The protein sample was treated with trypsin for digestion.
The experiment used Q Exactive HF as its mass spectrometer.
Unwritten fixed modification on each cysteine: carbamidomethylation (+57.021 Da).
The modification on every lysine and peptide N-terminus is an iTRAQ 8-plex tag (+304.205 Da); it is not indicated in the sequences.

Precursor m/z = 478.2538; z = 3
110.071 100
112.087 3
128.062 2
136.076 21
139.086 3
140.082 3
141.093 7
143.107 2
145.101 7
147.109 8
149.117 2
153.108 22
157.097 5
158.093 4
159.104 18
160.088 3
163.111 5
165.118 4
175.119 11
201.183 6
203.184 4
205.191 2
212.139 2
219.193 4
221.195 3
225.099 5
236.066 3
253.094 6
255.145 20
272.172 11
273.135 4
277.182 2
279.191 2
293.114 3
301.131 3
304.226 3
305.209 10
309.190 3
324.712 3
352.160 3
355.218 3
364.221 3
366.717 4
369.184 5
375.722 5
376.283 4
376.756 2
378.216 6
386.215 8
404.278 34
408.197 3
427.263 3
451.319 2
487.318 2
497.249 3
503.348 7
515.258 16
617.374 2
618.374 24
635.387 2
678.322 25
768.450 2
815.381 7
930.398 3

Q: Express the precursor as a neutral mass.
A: Using (m/z − 1.00728) × 3, the mass is 1431.740 Da.

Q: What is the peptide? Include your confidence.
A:
  VVDHYENPR (confidence 0.99)

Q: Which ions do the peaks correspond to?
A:
110.071,Imm-H
112.087,Imm-R-17
136.076,Imm-Y
158.093,y1-17
175.119,y1
225.099,int DH-28
253.094,int DH
255.145,y2-17
272.172,y2
273.135,int HY-28
293.114,int YE
301.131,int HY
352.160,int VDH
369.184,y3-17
376.283,a1
378.216,b4^2+
386.215,y3
404.278,b1
408.197,y6^2+
497.249,y4-18
503.348,b2
515.258,y4
618.374,b3
678.322,y5
815.381,y6
930.398,y7